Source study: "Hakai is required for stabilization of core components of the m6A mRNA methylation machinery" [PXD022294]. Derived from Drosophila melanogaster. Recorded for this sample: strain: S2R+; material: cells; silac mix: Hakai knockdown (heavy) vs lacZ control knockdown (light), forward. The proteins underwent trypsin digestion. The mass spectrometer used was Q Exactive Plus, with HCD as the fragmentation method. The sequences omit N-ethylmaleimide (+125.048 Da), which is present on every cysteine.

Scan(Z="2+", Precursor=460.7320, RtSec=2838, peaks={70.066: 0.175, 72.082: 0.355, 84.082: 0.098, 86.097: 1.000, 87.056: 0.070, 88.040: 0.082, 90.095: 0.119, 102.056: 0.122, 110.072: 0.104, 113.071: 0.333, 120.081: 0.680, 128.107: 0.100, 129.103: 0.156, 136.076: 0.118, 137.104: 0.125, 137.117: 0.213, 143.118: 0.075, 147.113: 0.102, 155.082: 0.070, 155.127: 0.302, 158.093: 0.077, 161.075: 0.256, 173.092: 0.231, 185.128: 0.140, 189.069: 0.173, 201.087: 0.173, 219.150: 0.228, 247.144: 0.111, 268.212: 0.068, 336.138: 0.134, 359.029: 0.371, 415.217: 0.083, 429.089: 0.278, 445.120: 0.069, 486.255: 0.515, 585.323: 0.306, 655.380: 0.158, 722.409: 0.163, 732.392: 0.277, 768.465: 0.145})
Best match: GMFVATER[Label:13C(6)15N(4)]
Match probability: 99%
Other possibilities: n/a
Mods: a heavy SILAC label on R8
Molecular formula: C33[13C]6H63N7[15N]4O12S
Calculated monoisotopic mass: 919.4461 Da
Error: +3.6 ppm
Explained intensity: 36%
Cleavages seen: 5 of 7
Order not fixed by the main ion series: G1-M2, T6-E7
Marked peaks: y1 = 185.128; y3 = 415.217; y4 = 486.255; y5 = 585.323; y6 = 732.392; b2 = 189.069; b3 = 336.138; a2 = 161.075; V immonium = 72.082; E immonium = 102.056; F immonium = 120.081